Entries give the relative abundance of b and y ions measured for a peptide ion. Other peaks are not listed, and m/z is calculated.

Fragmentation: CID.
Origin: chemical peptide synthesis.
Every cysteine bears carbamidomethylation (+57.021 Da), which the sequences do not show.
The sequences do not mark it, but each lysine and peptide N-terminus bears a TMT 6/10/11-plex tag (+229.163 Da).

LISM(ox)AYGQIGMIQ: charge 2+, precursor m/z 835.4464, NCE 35
1523.816:0.26 = b12
1410.732:0.53 = b11
1327.638:0.06 = y12
1279.692:0.15 = b10
1222.670:0.59 = b9
1214.554:0.18 = y11
1127.522:0.03 = y10
1109.586:0.47 = b8
981.528:0.09 = b7
980.487:0.06 = y9
924.506:0.38 = b6
909.450:0.09 = y8
761.443:1.00 = b5
746.387:0.26 = y7
690.406:0.18 = b4
689.365:0.15 = y6
561.307:0.24 = y5
543.370:0.09 = b3
456.338:0.18 = b2
448.222:0.15 = y4
391.201:0.03 = y3
343.254:0.03 = b1
260.160:0.15 = y2

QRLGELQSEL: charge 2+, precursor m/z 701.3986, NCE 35
1141.653:0.02 = b8
1054.621:0.09 = b7
1044.568:0.04 = y9
926.562:0.06 = b6
888.467:0.02 = y8
813.478:0.10 = b5
684.435:0.06 = b4
635.851:1.00 = b9++
627.414:0.15 = b3
589.319:0.02 = y5
571.330:0.15 = b8++
527.814:0.30 = b7++
514.330:0.06 = b2
476.235:0.01 = y4
463.785:0.04 = b6++
407.243:0.10 = b5++
358.229:0.02 = b1
348.177:0.01 = y3

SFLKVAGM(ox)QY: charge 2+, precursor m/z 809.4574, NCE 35
1308.775:0.06 = b8
1301.713:0.05 = y9
1161.740:0.10 = b7
1154.644:0.07 = y8
1104.718:0.27 = b6
1041.560:0.13 = y7
1033.681:0.28 = b5
934.613:0.26 = b4
718.920:1.00 = b9++
684.302:0.06 = y6
654.891:0.49 = b8++
651.360:0.01 = y9++
585.234:0.03 = y5
581.373:0.41 = b7++
577.355:0.14 = b3
552.863:0.89 = b6++
521.284:0.03 = y7++
517.344:0.47 = b5++
514.197:0.03 = y4
464.271:0.11 = b2
457.175:0.03 = y3
317.202:0.08 = b1
310.140:0.04 = y2

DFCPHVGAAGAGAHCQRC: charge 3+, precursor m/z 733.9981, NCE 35
1440.689:0.01 = b13
1314.579:0.08 = y13
1312.631:0.04 = b11
1215.511:0.41 = y12
1184.572:0.02 = b9
1158.489:0.07 = y11
1113.535:0.02 = b8
1087.452:0.22 = y10
1042.498:0.03 = b7
1016.415:0.44 = y9
1011.473:0.07 = b17++
985.476:0.07 = b6
959.393:0.16 = y8
933.422:0.13 = b16++
928.398:0.13 = y17++
888.356:0.47 = y7
886.408:0.24 = b5
869.393:0.05 = b15++
854.864:0.04 = y16++
831.335:0.14 = y6
789.378:0.22 = b14++
774.849:0.14 = y15++
760.298:0.32 = y5
749.349:0.06 = b4
726.323:0.04 = y14++
720.848:0.29 = b13++
685.330:0.51 = b12++
657.793:0.47 = y13++
656.819:0.28 = b11++
652.296:0.55 = b3
623.239:0.31 = y4
621.300:0.54 = b10++
608.259:0.13 = y12++
592.790:0.48 = b9++
579.748:0.07 = y11++
557.271:0.78 = b8++
544.230:0.07 = y10++
521.753:0.66 = b7++
508.711:0.05 = y9++
493.242:0.20 = b6++
492.266:0.08 = b2
480.200:0.08 = y8++
463.208:0.07 = y3
444.682:0.30 = y7++
443.708:1.00 = b5++
416.171:0.05 = y6++
380.652:0.06 = y5++
345.197:0.18 = b1
335.150:0.03 = y2

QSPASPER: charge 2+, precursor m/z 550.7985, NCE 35
926.478:1.00 = b7
797.435:0.02 = b6
743.368:0.82 = y7
700.383:0.98 = b5
656.336:0.66 = y6
613.351:0.30 = b4
559.283:0.04 = y5
488.246:0.14 = y4
445.261:0.54 = b2
401.214:0.15 = y3
358.229:0.55 = b1
304.162:0.02 = y2
244.627:0.07 = y4++
175.119:0.40 = y1

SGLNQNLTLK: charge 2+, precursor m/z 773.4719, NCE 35
1229.741:0.39 = y9
1172.720:0.15 = y8
1170.668:0.59 = b9
1059.636:0.72 = y7
1057.584:0.73 = b8
956.536:0.65 = b7
945.593:0.28 = y6
843.452:0.49 = b6
817.534:0.54 = y5
729.409:0.51 = b5
703.492:0.48 = y4
615.374:0.02 = y9++
601.351:0.42 = b4
590.407:1.00 = y3
586.864:0.06 = y8++
489.360:0.55 = y2
487.308:0.42 = b3
473.300:0.03 = y6++
376.276:0.98 = y1
374.224:0.25 = b2
317.202:0.18 = b1

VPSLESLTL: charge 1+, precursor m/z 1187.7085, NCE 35
1056.614:1.00 = b8
955.566:0.82 = b7
859.477:0.76 = y8
842.482:0.40 = b6
755.450:0.43 = b5
675.392:0.01 = y6
626.407:0.11 = b4
513.323:0.05 = b3

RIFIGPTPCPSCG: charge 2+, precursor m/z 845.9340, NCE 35
1455.798:0.05 = b11
1305.597:0.04 = y12
1271.713:0.40 = b9
1192.513:0.12 = y11
1111.682:0.03 = b8
1045.444:0.16 = y10
1014.630:0.87 = b7
932.360:0.72 = y9
913.582:0.07 = b6
875.339:0.12 = y8
816.529:0.34 = b5
808.418:0.60 = b12++
778.286:0.13 = y7
759.508:0.95 = b4
728.403:0.39 = b11++
684.887:0.08 = b10++
677.238:1.00 = y6
646.424:0.34 = b3
636.360:0.46 = b9++
580.185:0.08 = y5
556.345:0.05 = b8++
507.819:0.09 = b7++
499.355:0.09 = b2
457.295:0.04 = b6++
420.155:1.00 = y4
386.271:0.18 = b1
323.102:0.09 = y3
236.070:0.02 = y2

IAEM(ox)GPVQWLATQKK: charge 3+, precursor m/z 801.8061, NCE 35
1071.571:0.01 = b8
1033.677:0.03 = y5
1031.082:0.02 = y14++
1014.571:0.02 = b14++
962.640:0.02 = y4
931.042:0.02 = y12++
857.524:0.02 = y11++
829.014:0.01 = y10++
780.487:1.00 = y9++
747.391:0.01 = b5
733.534:0.03 = y2
730.953:0.02 = y8++
666.924:0.01 = y7++
543.334:0.02 = b3
376.276:0.03 = y1
343.254:0.01 = b1

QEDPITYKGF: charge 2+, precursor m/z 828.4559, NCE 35
1298.683:0.05 = y9
1169.640:0.09 = y8
1076.546:0.03 = b7
1054.613:1.00 = y7
957.561:0.02 = y6
913.483:0.02 = b6
844.477:0.08 = y5
812.435:0.05 = b5
745.916:0.36 = b9++
743.429:0.07 = y4
717.406:0.19 = b8++
699.351:0.02 = b4
602.298:0.96 = b3
585.324:0.02 = y8++
580.366:0.07 = y3
487.271:0.11 = b2
358.229:0.07 = b1

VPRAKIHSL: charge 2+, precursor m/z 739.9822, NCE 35
1260.830:0.02 = b7
1150.726:0.40 = y8
1123.772:0.09 = b6
1010.688:0.03 = b5
897.572:0.07 = y6
826.535:0.04 = y5
674.435:0.62 = b8++
653.430:0.19 = b4
630.919:1.00 = b7++
582.393:0.05 = b3
575.867:0.34 = y8++
562.389:0.14 = b6++
505.847:0.15 = b5++
426.291:0.02 = b2
356.193:0.03 = y3
329.239:0.22 = b1

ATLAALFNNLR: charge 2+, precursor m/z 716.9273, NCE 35
1258.736:0.16 = b10
1145.652:0.14 = b9
1132.647:0.58 = y10
1031.609:0.49 = b8
918.516:0.90 = y8
917.566:0.24 = b7
847.478:0.55 = y7
776.441:0.30 = y6
770.497:0.90 = b6
663.357:0.37 = y5
657.413:1.00 = b5
586.376:0.75 = b4
516.289:0.31 = y4
515.339:0.55 = b3
459.761:0.05 = y8++
402.246:0.54 = y3
301.207:0.32 = b1
288.203:0.13 = y2

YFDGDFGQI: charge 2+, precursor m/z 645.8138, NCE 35
1159.526:0.17 = b8
1031.467:0.17 = b7
974.446:1.00 = b6
898.394:0.07 = y8
827.377:0.83 = b5
751.326:0.05 = y7
712.350:0.05 = b4
655.329:0.07 = b3
636.299:1.00 = y6
579.277:0.02 = y5
540.302:0.20 = b2
464.250:0.15 = y4
393.234:0.12 = b1
317.182:0.10 = y3
260.160:0.05 = y2